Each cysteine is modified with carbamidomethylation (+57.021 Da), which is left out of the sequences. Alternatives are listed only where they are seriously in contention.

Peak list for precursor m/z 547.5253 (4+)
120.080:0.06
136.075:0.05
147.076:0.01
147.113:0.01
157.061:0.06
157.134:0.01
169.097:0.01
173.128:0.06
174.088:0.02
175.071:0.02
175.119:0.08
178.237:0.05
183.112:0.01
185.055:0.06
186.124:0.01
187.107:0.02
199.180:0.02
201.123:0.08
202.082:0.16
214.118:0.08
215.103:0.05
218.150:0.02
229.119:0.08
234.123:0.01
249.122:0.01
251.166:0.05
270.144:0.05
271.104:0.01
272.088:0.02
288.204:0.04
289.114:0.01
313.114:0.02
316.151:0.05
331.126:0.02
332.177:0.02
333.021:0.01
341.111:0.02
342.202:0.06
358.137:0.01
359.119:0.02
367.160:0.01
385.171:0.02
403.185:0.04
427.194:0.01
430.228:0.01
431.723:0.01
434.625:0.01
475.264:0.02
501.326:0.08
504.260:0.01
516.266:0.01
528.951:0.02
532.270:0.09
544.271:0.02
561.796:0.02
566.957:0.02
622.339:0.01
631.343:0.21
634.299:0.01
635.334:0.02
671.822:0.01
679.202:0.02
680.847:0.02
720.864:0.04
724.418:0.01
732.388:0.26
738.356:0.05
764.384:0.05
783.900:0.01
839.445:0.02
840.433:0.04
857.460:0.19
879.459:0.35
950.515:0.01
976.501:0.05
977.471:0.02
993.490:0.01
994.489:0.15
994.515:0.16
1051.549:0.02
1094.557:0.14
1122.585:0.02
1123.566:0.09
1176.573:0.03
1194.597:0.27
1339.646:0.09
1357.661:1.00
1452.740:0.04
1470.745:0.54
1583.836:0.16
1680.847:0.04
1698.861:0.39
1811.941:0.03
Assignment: SNSSLDLIYAEHPSGN[Deamidated]GLRR [95%]
Modified residues: deamidation on N16 | Molecular formula: C92H147N29O33 | Monoisotopic mass: 2186.0716 Da | Explained intensity: 65% | Cleavages seen: 13 of 19 | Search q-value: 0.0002 | Measured neutral mass: 2186.072 Da | Residues whose order the peaks leave open: S1-N2, P13-N16, G17-R19
Ion assignments: {"136.08": "imm. Y", "147.08": "int(SS-CO)", "157.06": "int(SS-H2O)", "173.13": "int(SL-CO)", "174.09": "a2", "175.07": "int(SS)", "175.12": "y1", "183.11": "int(SL-H2O)", "185.06": "b2-NH3", "201.12": "int(SL)", "202.08": "b2", "229.12": "int(LD)", "251.17": "y4(2+)", "271.10": "b3-H2O", "272.09": "b3-NH3", "289.11": "b3", "316.15": "int(SLD)", "332.18": "y9(3+)", "342.20": "int(LDL)", "358.14": "b4-H2O", "359.12": "b4-NH3", "403.19": "int(SSLD)", "501.33": "y4", "566.96": "y15(3+)", "783.90": "y14-NH3(2+)", "839.45": "y8-H2O", "840.43": "y8-NH3", "857.46": "y8", "976.50": "y9-H2O", "993.49": "b9", "994.52": "y9", "1123.57": "y10", "1194.60": "y11", "1339.65": "y12-H2O", "1357.66": "y12", "1452.74": "y13-H2O", "1470.75": "y13", "1583.84": "y14", "1680.85": "y15-H2O", "1698.86": "y15", "1811.94": "y16"}

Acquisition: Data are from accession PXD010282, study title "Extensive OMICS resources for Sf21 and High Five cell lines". The study's record names Spodoptera frugiperda and Trichoplusia ni. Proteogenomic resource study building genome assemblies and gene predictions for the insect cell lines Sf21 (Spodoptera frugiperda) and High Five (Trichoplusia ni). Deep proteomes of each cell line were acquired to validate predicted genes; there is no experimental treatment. Digestion protease: trypsin. Fragments with a clear isotope pattern were recalculated as singly charged ions.